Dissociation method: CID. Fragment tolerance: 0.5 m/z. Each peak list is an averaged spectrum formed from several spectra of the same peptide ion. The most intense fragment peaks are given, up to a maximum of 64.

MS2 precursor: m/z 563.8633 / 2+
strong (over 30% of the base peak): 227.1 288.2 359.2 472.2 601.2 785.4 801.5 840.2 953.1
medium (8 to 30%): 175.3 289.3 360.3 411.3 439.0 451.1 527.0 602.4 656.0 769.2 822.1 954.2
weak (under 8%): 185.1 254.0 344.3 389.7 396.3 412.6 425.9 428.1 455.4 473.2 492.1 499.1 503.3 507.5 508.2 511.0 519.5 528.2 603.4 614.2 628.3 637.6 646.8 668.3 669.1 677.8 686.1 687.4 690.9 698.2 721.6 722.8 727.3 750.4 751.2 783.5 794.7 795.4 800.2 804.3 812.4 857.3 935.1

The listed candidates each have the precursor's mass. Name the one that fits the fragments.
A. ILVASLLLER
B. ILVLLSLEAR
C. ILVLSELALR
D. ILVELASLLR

Select C (ILVLSELALR). How many b and y ions does each candidate match? 6 for A, 9 for B, 12 for C and 8 for D.

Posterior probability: 0.99
Annotation: {"y1": 175.3, "b2": 227.1, "y2": 288.2, "y3": 359.2, "y3 13C": 360.3, "a4": 411.3, "b4": 439.0, "y8(2+)": 451.1, "y4": 472.2, "y4 13C": 473.2, "y5": 601.2, "b7-H2O": 750.4, "y7-H2O": 783.5, "y7": 801.5}